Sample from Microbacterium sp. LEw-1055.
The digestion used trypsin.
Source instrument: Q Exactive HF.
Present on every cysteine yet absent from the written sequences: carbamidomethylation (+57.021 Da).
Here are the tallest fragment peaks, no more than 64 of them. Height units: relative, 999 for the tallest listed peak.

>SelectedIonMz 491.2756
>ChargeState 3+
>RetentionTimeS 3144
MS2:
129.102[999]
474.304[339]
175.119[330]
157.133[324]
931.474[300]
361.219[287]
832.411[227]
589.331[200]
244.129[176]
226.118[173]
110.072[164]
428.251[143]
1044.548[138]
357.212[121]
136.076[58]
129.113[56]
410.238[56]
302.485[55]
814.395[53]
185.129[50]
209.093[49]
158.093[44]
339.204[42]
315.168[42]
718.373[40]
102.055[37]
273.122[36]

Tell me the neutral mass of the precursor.
Result 1470.805 Da; calc: (m/z − 1.00728) × 3.

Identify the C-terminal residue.
The residue is arginine (R).

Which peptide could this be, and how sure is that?
1) LADKIVNEDLSVR | 0.99

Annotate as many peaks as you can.
102.055	immonium E
129.113	immonium R
157.133	a2
158.093	y1-17
175.119	y1
185.129	b2
244.129	int(DK)
315.168	int(ADK)
357.212	int(DKI)
361.219	y3
410.238	b4-18
428.251	b4
474.304	y4
589.331	y5
718.373	y6
832.411	y7
931.474	y8

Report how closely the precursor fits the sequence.
With a calculated m/z of 491.2753, the error comes to +0.5 ppm.

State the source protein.
Chromosome partitioning protein ParB (RSA3_06705, A0A147F991, Microbacterium testaceum), residues 237 to 249; number of other genes with the same peptide: 3.

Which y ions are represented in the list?
y1, y3, y4, y5, y6, y7 and y8.

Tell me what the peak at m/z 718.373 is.
m/z 718.373, ion y6, the last 6 residues (EDLSVR), charge 1+.